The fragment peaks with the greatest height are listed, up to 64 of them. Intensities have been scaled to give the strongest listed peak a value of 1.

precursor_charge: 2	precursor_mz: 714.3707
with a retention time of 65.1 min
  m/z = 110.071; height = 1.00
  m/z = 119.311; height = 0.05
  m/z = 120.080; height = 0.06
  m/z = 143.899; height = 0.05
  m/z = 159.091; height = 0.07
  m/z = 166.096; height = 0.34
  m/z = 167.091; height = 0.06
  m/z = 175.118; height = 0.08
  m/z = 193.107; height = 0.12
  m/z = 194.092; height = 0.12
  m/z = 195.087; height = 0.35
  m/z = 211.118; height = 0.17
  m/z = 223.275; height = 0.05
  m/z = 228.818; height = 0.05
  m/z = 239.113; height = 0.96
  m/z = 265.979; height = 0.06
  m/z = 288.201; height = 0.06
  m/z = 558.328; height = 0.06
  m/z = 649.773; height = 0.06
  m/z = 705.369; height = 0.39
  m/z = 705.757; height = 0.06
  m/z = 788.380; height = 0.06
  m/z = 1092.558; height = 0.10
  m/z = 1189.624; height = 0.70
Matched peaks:
y1 175.118
y2 288.201
y9 1092.558
y10 1189.624
b2 239.113
a2 211.118
parent-H2O++ 705.369
immonium H 110.071
immonium F 120.080
Sequence: HTPTSFNIQNIR, 0.90
PTMs: none
Share of listed intensity explained: 69%
Bonds covered: 4 of 11
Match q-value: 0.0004
Protein: Nitroreductase (DASC09_026440, A0AAV5QKS9)
Location: 44-55
Precursor neutral mass: 1426.727 Da
Order not fixed by the main ion series: H1-T2, T4-N10

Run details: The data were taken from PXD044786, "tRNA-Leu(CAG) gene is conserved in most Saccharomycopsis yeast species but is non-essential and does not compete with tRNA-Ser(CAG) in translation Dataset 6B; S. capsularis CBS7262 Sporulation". Sample species: Saccharomycopsis capsularis. Digest: trypsin. Mass spectrometer Q Exactive, fragmentation HCD.